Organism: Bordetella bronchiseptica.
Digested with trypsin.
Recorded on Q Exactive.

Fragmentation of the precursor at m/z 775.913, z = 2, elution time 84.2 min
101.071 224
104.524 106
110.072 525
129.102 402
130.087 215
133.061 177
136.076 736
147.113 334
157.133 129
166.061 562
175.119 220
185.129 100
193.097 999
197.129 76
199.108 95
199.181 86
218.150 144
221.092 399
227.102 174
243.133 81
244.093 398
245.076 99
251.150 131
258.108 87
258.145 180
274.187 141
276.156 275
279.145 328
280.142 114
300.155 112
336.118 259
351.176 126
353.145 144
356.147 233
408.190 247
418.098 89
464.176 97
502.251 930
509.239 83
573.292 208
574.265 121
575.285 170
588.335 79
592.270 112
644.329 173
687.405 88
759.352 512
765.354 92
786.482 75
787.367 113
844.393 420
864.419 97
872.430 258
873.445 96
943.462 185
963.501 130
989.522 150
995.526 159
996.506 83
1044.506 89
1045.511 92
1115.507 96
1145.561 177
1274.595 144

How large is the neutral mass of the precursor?
Taking the proton mass 1.00728 off the m/z and then multiplying by 2 gives 1549.811 Da.

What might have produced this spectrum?
LADEQHAVVLEQAK
Match confidence: 99%

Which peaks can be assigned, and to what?
147.11 y1; 218.15 y2; 588.34 y5; 687.41 y6; 185.13 b2; 300.16 b3; 765.35 b7; 864.42 b8; 129.10 y1-H2O; 130.09 y1-NH3; 157.13 a2; 101.07 imm Q; 110.07 imm H

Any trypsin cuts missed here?
No missed cleavages.